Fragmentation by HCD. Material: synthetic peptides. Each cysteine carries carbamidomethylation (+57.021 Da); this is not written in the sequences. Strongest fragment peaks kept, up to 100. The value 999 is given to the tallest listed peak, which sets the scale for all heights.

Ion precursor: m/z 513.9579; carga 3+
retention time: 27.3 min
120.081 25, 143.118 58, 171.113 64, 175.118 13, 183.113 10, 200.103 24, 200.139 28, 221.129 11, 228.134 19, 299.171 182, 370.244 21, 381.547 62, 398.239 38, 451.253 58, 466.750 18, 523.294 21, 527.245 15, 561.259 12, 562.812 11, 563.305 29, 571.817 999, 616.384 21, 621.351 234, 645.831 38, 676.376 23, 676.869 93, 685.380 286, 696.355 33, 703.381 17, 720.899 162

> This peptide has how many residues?
14 residues.

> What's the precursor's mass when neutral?
Taking the proton mass 1.00728 off the m/z and then multiplying by 3 gives 1538.852 Da.

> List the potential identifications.
VAQVPLSNDTIARR (almost certain, 99%)

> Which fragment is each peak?
175.118 y1+, 616.384 y5+, 466.750 y8++, 523.294 y9++, 571.817 y10++, 621.351 y11++, 685.380 y12++, 720.899 y13++, 171.113 b2+, 299.171 b3+, 398.239 b4+, 562.812 y10-H2O++, 563.305 y10-NH3++, 676.376 y12-H2O++, 676.869 y12-NH3++, 143.118 a2+, 370.244 a4+, 200.103 int AQ, 200.139 int QV-CO, 228.134 int QV, 527.245 int PLSND

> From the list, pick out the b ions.
b2, b3 and b4.